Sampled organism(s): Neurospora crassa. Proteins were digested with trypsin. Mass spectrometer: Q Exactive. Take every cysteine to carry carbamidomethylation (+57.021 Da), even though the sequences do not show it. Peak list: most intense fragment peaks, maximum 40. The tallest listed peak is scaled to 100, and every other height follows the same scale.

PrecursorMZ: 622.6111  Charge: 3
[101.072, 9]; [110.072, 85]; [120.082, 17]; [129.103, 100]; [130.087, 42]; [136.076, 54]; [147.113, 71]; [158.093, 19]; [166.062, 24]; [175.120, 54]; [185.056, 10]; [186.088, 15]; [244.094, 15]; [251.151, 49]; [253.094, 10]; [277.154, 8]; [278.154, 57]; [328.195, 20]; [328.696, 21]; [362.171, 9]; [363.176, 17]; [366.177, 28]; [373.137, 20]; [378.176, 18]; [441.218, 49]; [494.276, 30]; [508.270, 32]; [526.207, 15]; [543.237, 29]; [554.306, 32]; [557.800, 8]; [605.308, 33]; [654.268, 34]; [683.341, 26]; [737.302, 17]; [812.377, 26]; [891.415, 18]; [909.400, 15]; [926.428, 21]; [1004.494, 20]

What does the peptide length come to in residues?
Residue count: 15.

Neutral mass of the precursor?
The m/z less the proton mass (1.00728), all multiplied by 3, is 1864.811 Da.

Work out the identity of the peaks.
y1 (147.11); y2 (278.15); y3 (441.22); y4 (554.31); y5 (683.34); y6 (812.38); y7 (926.43); b2 (251.15); b3 (366.18); b4 (526.21); b5 (654.27); y1-H2O (129.10); y1-NH3 (130.09); y7-NH3 (909.40); b6-H2O (737.30); internal-NA-CO (158.09); internal-NA (186.09); internal-NE (244.09); internal-HD (253.09); internal-IY (277.15); internal-NEE (373.14); immonium Q (101.07); immonium H (110.07); immonium Y (136.08)

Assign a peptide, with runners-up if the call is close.
1. IHDCQTNANEEIYMK: high